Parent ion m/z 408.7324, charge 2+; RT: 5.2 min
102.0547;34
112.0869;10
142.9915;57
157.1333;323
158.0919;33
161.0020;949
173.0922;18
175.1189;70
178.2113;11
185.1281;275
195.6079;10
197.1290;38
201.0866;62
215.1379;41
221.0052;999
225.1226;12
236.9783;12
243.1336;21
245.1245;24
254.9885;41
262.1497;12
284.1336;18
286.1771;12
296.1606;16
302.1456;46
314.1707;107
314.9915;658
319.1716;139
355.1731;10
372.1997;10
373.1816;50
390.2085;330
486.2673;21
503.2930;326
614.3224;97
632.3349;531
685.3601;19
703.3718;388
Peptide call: LAELAGSR
Estimated probability: 99%
Mods: none
Chemical formula: C34H61N11O12
Matched intensity: 52%
Backbone bonds with an ion: 7 of 7
Residues the ladder does not order: none
Matched peaks: y6 = 632.3349, y7 = 703.3718, y4 = 390.2085, y5 = 503.2930, a2 = 157.1333, b2 = 185.1281, y3 = 319.1716, b3 = 314.1707, y6-H2O = 614.3224, y1 = 175.1189, int(AE) = 201.0866, y4-NH3 = 373.1816, y3-NH3 = 302.1456, int(EL-CO) = 215.1379, immonium E = 102.0547, y1-NH3 = 158.0919, y2-NH3 = 245.1245, y5-NH3 = 486.2673, int(EL) = 243.1336, y7-H2O = 685.3601, int(AE-CO) = 173.0922, b3-H2O = 296.1606, a3 = 286.1771, y2 = 262.1497, int(EL-H2O) = 225.1226, y4^2 = 195.6079, y4-H2O = 372.1997, immonium R-NH3 = 112.0869

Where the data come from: Proteins were cut into peptides with trypsin. The instrument in this experiment was Orbitrap Fusion Lumos.